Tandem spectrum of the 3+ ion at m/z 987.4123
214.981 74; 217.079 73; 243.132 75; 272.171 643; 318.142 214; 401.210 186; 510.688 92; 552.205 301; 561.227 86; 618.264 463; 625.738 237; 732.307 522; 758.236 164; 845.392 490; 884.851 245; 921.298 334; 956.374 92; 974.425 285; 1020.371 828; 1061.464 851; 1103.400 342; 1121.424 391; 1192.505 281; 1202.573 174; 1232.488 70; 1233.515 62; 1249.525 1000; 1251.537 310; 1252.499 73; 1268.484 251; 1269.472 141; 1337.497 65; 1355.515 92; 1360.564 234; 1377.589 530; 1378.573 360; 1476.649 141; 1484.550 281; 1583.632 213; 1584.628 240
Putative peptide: HGM[+15.9949]EDGDYVTFSEVQGMSELNGC[+57.0215]EPR (99%)
Theoretical neutral mass: 2959.2059 Da | Matched intensity: 87% | Measured neutral mass: 2959.215 Da | Order not fixed by the main ion series: H1-D7, G22-C23, P25-R26
Annotated peaks: 217.079 SE internal, 243.132 EL internal, 272.171 y2, 401.210 y3, 510.688 b9++, 552.205 b10-H2O++, 618.264 y5, 625.738 b11-H2O++, 732.307 y6, 758.236 b7, 845.392 y7, 884.851 b16++, 921.298 b8, 956.374 b9-CH4SO, 974.425 y8, 1020.371 b9, 1061.464 y9, 1103.400 b10-H2O, 1121.424 b10, 1192.505 y10, 1232.488 y11-NH3, 1249.525 y11, 1268.484 b11, 1337.497 b12-H2O, 1355.515 b12, 1360.564 y12-NH3, 1377.589 y12, 1476.649 y13, 1484.550 b13, 1583.632 b14, 1584.628 b14 isotope

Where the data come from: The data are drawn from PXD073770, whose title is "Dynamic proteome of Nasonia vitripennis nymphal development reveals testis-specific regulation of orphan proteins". Sample source (organism): Nasonia vitripennis. Proteins were proteolysed with trypsin. Analysis was carried out on Q Exactive HF.